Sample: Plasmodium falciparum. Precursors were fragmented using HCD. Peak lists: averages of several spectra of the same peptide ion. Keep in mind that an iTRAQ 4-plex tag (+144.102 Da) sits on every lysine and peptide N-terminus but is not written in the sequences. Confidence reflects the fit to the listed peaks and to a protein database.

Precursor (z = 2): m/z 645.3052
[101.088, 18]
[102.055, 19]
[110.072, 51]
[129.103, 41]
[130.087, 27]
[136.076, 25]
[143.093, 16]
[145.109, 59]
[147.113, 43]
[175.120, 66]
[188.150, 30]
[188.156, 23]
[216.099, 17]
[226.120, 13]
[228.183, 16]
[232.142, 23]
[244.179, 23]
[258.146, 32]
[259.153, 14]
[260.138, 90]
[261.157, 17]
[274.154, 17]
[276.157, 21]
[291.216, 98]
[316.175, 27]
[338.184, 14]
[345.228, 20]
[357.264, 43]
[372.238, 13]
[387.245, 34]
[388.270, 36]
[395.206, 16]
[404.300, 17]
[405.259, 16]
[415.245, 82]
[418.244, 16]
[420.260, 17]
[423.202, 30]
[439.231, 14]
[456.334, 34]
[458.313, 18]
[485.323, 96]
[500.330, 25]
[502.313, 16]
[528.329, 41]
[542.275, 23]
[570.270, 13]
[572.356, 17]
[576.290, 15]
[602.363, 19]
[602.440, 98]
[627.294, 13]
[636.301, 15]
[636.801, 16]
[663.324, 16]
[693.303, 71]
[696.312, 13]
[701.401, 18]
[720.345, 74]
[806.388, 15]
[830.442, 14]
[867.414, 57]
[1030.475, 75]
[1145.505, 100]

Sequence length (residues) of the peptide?
Peptide length = 9 residues.

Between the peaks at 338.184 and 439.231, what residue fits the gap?
Gap 101.047: threonine (T), residue mass 101.048.

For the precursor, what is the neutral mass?
The value is 1288.596 Da, the product of (m/z − 1.00728) and 2.

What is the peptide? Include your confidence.
DYFGSHTYR
Assignment confidence: 0.99

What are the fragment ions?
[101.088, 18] ?
[102.055, 19] ?
[110.072, 51] imm H
[129.103, 41] ?
[130.087, 27] ?
[136.076, 25] imm Y
[143.093, 16] ?
[145.109, 59] cleaved tag
[147.113, 43] ?
[175.120, 66] y1
[188.150, 30] ?
[188.156, 23] ?
[216.099, 17] ?
[226.120, 13] ?
[228.183, 16] ?
[232.142, 23] a1
[244.179, 23] ?
[258.146, 32] ?
[259.153, 14] ?
[260.138, 90] b1
[261.157, 17] ?
[274.154, 17] ?
[276.157, 21] ?
[291.216, 98] ?
[316.175, 27] ?
[338.184, 14] y2
[345.228, 20] ?
[357.264, 43] ?
[372.238, 13] ?
[387.245, 34] ?
[388.270, 36] ?
[395.206, 16] a2
[404.300, 17] ?
[405.259, 16] ?
[415.245, 82] ?
[418.244, 16] ?
[420.260, 17] ?
[423.202, 30] b2
[439.231, 14] y3
[456.334, 34] ?
[458.313, 18] ?
[485.323, 96] ?
[500.330, 25] ?
[502.313, 16] ?
[528.329, 41] ?
[542.275, 23] a3
[570.270, 13] b3
[572.356, 17] ?
[576.290, 15] y4
[602.363, 19] ?
[602.440, 98] ?
[627.294, 13] b4
[636.301, 15] precursor-H2O++
[636.801, 16] precursor-NH3++
[663.324, 16] y5
[693.303, 71] ?
[696.312, 13] b5-H2O
[701.401, 18] ?
[720.345, 74] y6
[806.388, 15] ?
[830.442, 14] ?
[867.414, 57] y7
[1030.475, 75] y8
[1145.505, 100] ?

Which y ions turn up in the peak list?
y1, y2, y3, y4, y5, y6, y7 and y8.

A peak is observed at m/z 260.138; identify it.
At m/z 260.138: b1, corresponding to the first residue (D), charge 1+.

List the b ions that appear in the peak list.
b1, b2, b3 and b4.